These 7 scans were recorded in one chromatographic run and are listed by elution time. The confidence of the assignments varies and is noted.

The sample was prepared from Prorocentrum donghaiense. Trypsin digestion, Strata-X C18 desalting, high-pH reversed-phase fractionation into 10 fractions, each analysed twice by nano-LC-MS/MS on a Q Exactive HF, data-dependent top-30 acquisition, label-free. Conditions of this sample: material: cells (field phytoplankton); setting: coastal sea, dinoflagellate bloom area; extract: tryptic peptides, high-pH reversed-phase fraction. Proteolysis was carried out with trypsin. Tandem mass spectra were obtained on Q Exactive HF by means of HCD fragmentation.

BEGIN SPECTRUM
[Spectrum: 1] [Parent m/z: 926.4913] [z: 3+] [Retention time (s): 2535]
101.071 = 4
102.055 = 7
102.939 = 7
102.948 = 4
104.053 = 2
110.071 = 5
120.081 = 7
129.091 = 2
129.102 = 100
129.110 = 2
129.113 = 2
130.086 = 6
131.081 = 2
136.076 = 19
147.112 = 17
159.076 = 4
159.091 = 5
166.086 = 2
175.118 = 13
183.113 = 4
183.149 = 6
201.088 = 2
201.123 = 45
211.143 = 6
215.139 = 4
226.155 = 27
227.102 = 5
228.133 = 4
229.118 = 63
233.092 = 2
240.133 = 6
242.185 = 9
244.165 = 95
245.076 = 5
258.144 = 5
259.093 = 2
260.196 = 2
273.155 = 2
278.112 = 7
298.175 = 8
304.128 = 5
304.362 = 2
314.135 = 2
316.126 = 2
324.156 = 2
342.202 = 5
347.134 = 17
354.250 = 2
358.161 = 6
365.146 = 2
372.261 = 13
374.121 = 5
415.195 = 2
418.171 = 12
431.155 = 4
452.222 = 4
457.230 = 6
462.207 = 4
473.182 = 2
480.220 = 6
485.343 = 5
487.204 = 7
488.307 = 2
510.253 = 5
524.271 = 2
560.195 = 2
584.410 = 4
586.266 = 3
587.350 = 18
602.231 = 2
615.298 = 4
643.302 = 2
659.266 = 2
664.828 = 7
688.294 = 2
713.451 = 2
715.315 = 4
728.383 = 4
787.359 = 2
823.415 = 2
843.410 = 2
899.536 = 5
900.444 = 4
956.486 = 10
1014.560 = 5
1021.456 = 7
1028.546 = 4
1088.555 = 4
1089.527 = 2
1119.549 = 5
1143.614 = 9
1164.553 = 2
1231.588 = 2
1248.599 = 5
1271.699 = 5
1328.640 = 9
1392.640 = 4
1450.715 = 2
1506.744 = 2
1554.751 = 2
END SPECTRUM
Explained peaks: y1 = 147.11, y2 = 244.17, y3 = 372.26, y4 = 485.34, y5 = 584.41, y6 = 713.45, y7 = 899.54, y8 = 1014.56, y9 = 1143.61, y10 = 1271.70, b2 = 229.12, b3 = 342.20, b4 = 457.23, b5 = 586.27, b6 = 715.32, b7 = 843.41, b8 = 956.49, b9 = 1119.55, b10 = 1248.60, b12 = 1392.64, y1-H2O = 129.10, y1-NH3 = 130.09, y2-H2O = 226.16, y3-H2O = 354.25, b10-NH3 = 1231.59, a2 = 201.12, int. EK-H2O = 240.13, int. KI = 242.19, int. DE = 245.08, int. EK = 258.14, int. EE = 259.09, int. WE = 316.13, int. EID = 358.16, int. DEE = 374.12, int. WEV = 415.20, int. EDW = 431.16, int. EIDE = 487.20, int. EDWE = 560.20, Imm-E = 102.06, Imm-Y = 136.08, Imm-W = 159.09
Candidate: VEIDEEKIYEGSIKEDWEVLKPK as its M+1 isotope (prob. 0.90)
Theoretical neutral mass: 2775.4218 Da

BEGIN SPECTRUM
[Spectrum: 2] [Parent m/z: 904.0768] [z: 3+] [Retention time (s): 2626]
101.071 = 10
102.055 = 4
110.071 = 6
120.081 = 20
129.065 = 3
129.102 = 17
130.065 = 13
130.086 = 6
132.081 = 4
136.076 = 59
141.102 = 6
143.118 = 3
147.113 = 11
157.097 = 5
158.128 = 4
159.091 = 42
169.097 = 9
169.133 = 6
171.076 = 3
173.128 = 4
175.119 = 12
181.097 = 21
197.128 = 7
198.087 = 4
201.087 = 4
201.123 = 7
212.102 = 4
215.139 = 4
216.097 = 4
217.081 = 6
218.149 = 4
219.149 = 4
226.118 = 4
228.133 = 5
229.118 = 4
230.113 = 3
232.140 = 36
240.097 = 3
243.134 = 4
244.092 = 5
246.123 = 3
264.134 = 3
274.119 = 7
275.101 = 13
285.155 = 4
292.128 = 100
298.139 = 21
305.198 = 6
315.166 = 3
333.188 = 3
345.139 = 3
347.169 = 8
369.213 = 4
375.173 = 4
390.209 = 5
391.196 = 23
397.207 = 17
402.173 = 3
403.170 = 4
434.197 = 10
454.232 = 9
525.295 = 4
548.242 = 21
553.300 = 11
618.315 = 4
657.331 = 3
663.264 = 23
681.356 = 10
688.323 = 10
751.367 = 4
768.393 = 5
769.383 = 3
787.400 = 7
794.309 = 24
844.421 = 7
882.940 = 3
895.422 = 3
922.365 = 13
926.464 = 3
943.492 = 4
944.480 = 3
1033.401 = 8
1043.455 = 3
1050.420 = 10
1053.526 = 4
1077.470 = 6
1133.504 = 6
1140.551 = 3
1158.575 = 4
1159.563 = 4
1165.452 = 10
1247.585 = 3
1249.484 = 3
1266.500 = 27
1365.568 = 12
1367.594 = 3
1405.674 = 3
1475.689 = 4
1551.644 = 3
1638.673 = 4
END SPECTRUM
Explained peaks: y1 = 175.12, y2 = 232.14, y3 = 347.17, y4 = 434.20, y5 = 548.24, y6 = 663.26, y7 = 794.31, y8 = 922.37, y9 = 1050.42, y10 = 1165.45, y11 = 1266.50, y12 = 1365.57, y13 = 1551.64, y14 = 1638.67, b2 = 292.13, b3 = 391.20, b6 = 688.32, b7 = 787.40, b8 = 844.42, b9 = 943.49, b11 = 1158.58, y9-NH3 = 1033.40, y11-NH3 = 1249.48, b2-H2O = 274.12, b2-NH3 = 275.10, b7-H2O = 769.38, b9-NH3 = 926.46, b10-H2O = 1053.53, a2 = 264.13, int. VG-CO = 129.10, int. PA-CO = 141.10, int. VG = 157.10, int. PA = 169.10, int. VP-CO = 169.13, int. VT-CO = 173.13, int. VP = 197.13, int. QS-H2O = 198.09, int. AE = 201.09, int. VT = 201.12, int. QS = 216.10, int. TD = 217.08, int. QV = 228.13, int. EV = 229.12, int. DQ = 244.09, int. GVQ = 285.16, int. PAE = 298.14, int. VQS = 315.17, int. TDQ = 345.14, int. VPAE = 397.21, int. PAEVG = 454.23, int. PAEVGV = 553.30, Imm-Q = 101.07, Imm-E = 102.06, Imm-Y = 136.08, Imm-W = 159.09
Candidate: YQVPAEVGVQSWVTDQQMDNSDGR as its M+1 isotope (prob. 0.98)
Theoretical neutral mass: 2708.2137 Da

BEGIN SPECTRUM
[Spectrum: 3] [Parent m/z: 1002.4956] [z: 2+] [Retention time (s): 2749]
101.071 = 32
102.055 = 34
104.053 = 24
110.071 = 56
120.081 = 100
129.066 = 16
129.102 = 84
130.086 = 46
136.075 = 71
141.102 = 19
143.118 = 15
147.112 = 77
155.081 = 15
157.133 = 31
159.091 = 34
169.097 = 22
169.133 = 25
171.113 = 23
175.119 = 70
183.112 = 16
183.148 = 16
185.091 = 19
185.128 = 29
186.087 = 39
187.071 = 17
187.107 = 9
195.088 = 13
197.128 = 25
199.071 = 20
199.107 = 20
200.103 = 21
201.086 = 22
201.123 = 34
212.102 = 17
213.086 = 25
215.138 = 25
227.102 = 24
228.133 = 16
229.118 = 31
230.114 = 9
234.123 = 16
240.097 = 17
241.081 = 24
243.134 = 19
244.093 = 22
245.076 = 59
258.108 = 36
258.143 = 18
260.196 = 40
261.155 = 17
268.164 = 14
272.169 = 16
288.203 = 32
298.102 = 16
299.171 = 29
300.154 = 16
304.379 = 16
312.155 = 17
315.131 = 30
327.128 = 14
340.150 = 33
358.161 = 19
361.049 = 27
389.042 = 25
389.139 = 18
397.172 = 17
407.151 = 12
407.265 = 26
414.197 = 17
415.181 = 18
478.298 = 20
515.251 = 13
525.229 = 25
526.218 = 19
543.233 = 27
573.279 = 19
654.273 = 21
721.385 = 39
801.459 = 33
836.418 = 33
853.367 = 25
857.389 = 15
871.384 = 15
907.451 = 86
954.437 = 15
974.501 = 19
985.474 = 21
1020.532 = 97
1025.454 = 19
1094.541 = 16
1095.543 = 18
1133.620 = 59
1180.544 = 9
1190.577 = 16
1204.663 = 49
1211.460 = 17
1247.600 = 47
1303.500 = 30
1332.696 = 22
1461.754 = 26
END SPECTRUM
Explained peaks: y1 = 147.11, y2 = 260.20, y3 = 407.27, y4 = 478.30, y6 = 721.39, y7 = 836.42, y8 = 907.45, y9 = 1020.53, y10 = 1133.62, y11 = 1204.66, y13 = 1461.75, b2 = 245.08, b3 = 358.16, b4 = 415.18, b8 = 871.38, y1-H2O = 129.10, y1-NH3 = 130.09, b3-H2O = 340.15, b4-H2O = 397.17, b5-H2O = 525.23, b5-NH3 = 526.22, b6-H2O = 654.27, b8-H2O = 853.37, a1 = 102.06, int. LGQ = 299.17, int. LAN(deam) = 300.15, int. GQE = 315.13, int. DLGQ = 414.20, Imm-Q = 101.07, Imm-F = 120.08
Candidate: EDLGQEQAILAN(deam)NEAFLK (prob. 0.98)
Theoretical neutral mass: 2002.9848 Da
Precursor error: -4.0 ppm

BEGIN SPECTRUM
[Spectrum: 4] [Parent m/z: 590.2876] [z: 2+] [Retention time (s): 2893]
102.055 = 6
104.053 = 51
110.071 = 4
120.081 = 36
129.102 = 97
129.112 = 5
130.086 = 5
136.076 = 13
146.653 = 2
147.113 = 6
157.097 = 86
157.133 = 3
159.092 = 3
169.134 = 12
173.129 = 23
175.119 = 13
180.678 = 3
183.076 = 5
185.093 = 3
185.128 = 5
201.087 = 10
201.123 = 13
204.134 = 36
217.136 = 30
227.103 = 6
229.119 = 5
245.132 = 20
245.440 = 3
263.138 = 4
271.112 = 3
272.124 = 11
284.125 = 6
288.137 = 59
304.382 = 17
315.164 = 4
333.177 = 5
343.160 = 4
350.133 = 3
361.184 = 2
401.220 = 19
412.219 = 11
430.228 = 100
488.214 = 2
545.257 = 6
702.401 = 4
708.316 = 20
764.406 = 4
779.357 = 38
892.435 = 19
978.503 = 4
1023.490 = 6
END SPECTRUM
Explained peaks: y1 = 147.11, y2 = 204.13, y3 = 333.18, y4 = 430.23, y5 = 545.26, y6 = 708.32, y7 = 779.36, y8 = 892.44, y9 = 1023.49, b1 = 157.10, b2 = 288.14, b3 = 401.22, y1-NH3 = 130.09, y3-H2O = 315.16, y4-H2O = 412.22, a1 = 129.10, int. LA-CO = 157.13, int. LA = 185.13, int. ML-CO = 217.14, int. PE = 227.10, int. ML = 245.13, int. PEG = 284.13, int. AYD = 350.13, Imm-E = 102.06, Imm-M = 104.05, Imm-Y = 136.08
Candidate: (carb)-IMLAYDPEGK (prob. 0.90)
Theoretical neutral mass: 1178.5642 Da
Precursor error: -3.0 ppm

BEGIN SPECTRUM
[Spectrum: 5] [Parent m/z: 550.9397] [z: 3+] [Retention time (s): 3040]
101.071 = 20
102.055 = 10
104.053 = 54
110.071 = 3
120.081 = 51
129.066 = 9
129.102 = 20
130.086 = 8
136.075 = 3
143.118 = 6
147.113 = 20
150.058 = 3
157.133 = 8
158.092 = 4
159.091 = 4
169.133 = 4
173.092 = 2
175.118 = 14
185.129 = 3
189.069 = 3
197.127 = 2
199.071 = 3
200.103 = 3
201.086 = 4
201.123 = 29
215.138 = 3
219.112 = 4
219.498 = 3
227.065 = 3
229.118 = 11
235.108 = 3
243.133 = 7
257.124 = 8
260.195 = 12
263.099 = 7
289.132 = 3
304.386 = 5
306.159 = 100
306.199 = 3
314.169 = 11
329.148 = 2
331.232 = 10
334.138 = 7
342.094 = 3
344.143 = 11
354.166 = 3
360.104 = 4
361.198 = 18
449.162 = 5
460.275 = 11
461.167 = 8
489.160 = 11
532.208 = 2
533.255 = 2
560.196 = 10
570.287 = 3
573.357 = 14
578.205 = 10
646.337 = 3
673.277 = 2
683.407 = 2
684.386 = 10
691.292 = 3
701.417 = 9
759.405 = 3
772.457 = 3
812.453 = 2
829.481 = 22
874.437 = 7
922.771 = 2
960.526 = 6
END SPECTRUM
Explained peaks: y1 = 147.11, y2 = 260.20, y3 = 331.23, y4 = 460.28, y5 = 573.36, y6 = 701.42, y7 = 772.46, y8 = 829.48, y9 = 960.53, b3 = 360.10, b5 = 578.21, b6 = 691.29, y1-H2O = 129.10, y1-NH3 = 130.09, y6-H2O = 683.41, y6-NH3 = 684.39, y8-NH3 = 812.45, b2-H2O = 227.07, b3-H2O = 342.09, b4-H2O = 489.16, b5-H2O = 560.20, b6-H2O = 673.28, a1 = 102.06, int. GA = 129.07, int. AL-CO = 157.13, int. EA-CO = 173.09, int. AL = 185.13, int. MG = 189.07, int. AQ = 200.10, int. EA = 201.09, int. IE-CO = 215.14, int. FA = 219.11, int. IE = 243.13, int. GAQ = 257.12, int. IEA = 314.17, int. DFA = 334.14, int. N(deam)DFA = 449.16, Imm-Q = 101.07, Imm-M = 104.05, Imm-F = 120.08
Candidate: EN(deam)DFALMGAQIEALK (prob. 0.95)
Theoretical neutral mass: 1649.7971 Da
Precursor error: +0.1 ppm

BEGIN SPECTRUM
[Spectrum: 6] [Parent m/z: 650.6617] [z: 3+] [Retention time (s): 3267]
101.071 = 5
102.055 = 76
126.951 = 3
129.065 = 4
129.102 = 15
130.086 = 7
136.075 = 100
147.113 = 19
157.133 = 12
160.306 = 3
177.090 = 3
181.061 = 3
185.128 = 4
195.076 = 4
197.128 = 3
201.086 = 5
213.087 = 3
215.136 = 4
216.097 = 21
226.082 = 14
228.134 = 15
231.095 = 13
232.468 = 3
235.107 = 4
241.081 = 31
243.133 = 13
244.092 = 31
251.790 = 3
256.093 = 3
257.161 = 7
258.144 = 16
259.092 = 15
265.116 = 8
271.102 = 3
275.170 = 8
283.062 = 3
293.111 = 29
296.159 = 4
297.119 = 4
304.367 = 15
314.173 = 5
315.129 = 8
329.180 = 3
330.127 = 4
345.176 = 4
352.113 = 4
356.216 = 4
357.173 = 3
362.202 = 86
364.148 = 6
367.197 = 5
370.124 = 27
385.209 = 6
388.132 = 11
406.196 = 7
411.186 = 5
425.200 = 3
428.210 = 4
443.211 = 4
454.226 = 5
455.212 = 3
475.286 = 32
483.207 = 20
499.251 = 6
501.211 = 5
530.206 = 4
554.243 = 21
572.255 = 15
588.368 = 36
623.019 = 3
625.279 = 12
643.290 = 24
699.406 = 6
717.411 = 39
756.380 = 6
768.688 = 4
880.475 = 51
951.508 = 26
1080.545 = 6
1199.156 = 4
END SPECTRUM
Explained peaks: -
Candidate: unknown

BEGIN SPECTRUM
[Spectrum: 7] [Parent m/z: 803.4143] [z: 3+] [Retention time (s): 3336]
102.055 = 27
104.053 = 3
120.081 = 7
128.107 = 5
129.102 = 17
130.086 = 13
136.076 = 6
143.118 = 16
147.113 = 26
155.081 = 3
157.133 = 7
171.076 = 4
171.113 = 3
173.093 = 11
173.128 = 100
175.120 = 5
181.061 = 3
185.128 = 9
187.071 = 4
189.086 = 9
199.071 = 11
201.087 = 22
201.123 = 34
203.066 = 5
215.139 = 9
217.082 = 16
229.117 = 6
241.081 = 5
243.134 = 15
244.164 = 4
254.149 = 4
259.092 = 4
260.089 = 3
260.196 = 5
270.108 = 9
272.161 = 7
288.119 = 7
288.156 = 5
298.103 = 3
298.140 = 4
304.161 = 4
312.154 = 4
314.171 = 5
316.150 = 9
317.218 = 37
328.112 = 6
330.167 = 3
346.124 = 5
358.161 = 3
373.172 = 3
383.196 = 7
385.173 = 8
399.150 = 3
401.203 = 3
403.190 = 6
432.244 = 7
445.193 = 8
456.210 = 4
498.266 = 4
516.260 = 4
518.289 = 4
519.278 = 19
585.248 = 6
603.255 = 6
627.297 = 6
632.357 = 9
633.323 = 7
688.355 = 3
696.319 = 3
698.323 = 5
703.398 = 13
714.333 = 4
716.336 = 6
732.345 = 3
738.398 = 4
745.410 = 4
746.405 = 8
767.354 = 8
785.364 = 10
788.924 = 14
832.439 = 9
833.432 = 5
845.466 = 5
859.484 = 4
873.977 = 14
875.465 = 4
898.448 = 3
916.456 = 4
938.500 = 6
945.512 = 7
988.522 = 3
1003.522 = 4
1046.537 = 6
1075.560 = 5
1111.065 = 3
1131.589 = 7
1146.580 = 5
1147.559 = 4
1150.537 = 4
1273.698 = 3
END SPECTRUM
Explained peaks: y1 = 175.12, y2 = 304.16, y4 = 518.29, y5 = 633.32, y6 = 746.41, y7 = 859.48, y8 = 988.52, y9 = 1075.56, y15²⁺ = 873.98, b2 = 201.09, b7 = 732.35, b7-H2O = 714.33, a1 = 102.06, a2 = 173.09, Imm-F = 120.08
Candidate: EAAEFLAEKTELSEIIDTLER as its M+1 isotope (prob. 0.90)
Theoretical neutral mass: 2406.2166 Da